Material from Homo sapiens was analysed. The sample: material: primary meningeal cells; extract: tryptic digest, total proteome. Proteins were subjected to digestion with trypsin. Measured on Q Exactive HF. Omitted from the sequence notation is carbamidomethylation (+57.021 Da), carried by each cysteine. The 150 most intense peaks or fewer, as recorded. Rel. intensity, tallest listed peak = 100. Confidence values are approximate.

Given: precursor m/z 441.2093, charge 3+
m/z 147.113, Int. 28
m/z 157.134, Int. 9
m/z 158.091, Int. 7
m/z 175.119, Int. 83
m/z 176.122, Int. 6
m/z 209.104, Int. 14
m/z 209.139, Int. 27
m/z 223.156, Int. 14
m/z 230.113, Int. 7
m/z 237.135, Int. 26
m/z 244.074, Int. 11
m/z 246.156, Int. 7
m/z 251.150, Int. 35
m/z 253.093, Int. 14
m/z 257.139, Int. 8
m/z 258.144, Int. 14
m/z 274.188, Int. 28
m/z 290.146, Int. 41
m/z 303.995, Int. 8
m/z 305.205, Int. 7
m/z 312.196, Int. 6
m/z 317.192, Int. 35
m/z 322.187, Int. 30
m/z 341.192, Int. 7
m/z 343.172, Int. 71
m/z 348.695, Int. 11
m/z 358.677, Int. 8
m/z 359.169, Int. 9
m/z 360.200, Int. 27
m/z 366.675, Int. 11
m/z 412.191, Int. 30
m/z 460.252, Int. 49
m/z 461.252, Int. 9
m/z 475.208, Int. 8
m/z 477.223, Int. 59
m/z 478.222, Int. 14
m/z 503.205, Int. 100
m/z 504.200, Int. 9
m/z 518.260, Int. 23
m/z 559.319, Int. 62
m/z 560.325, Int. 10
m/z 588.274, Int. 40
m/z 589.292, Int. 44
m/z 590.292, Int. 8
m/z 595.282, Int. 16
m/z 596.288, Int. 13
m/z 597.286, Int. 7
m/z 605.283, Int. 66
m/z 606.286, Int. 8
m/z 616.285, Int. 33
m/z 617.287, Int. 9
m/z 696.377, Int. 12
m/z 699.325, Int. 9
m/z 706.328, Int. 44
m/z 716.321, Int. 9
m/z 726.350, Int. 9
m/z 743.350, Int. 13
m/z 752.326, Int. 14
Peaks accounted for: 175.119 -> y1 +R, 246.156 -> y2 +A, 317.192 -> y3 +A, 477.223 -> y4 +C, 605.283 -> y5 +Q, 706.328 -> y6 +T, 343.172 -> b3 +RAD, 503.205 -> b4 +C, 616.285 -> b5 +L, 359.169 -> b6 2+ +T, 158.091 -> y1-NH3, 699.325 -> b6-H2O, 475.208 -> a4, 230.113 -> TQ internal, 176.122 -> y1 13C, 478.222 -> y4 13C, 606.286 -> y5 13C, 617.287 -> b5 13C
Interpretation: RADCLTQCAAR
Confidence in the match: high
Theoretical neutral mass: 1320.6027 Da | Mass error: +2.6 ppm | Share of listed intensity explained: 43% | Backbone bonds with an ion: 8 of 10 | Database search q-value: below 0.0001 | Organism: Homo sapiens | Order taken from the database: R1-D3